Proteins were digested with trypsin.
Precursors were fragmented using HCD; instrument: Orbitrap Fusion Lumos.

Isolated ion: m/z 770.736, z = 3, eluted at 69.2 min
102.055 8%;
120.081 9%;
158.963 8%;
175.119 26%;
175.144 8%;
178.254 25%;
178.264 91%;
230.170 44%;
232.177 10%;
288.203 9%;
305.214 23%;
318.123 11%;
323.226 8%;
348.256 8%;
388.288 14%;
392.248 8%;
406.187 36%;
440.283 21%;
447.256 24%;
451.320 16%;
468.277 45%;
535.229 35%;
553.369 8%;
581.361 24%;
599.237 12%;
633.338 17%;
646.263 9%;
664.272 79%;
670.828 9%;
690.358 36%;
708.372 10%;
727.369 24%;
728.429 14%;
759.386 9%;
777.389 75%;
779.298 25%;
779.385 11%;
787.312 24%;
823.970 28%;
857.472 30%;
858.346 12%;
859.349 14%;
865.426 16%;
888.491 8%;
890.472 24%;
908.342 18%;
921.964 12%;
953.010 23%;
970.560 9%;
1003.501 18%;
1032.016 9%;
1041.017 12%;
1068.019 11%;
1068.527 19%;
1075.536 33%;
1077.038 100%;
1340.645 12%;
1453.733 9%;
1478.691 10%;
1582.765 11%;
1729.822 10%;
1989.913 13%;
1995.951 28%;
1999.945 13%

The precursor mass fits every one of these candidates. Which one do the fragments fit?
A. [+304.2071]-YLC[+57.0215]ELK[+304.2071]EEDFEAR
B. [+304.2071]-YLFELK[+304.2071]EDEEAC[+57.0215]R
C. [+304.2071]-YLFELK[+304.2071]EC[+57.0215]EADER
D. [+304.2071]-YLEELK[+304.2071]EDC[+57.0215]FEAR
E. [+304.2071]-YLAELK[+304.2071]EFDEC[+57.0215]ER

Answer: B

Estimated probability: 0.99
Matched peaks: 102.06 -> imm(E), 120.08 -> imm(F), 175.12 -> y1, 305.21 -> intact tag, 318.12 -> y2-NH3, 406.19 -> y3, 440.28 -> a1, 468.28 -> b1, 535.23 -> y4, 553.37 -> a2, 581.36 -> b2, 646.26 -> y5-H2O, 664.27 -> y5, 670.83 -> y8++, 727.37 -> y9++, 728.43 -> b3, 779.30 -> y6, 823.97 -> b8++, 857.47 -> b4, 865.43 -> y11++, 888.49 -> b9++, 908.34 -> y7, 921.96 -> y12++, 953.01 -> b10++, 970.56 -> b5, 1340.65 -> y8, 1453.73 -> y9, 1582.77 -> y10, 1729.82 -> y11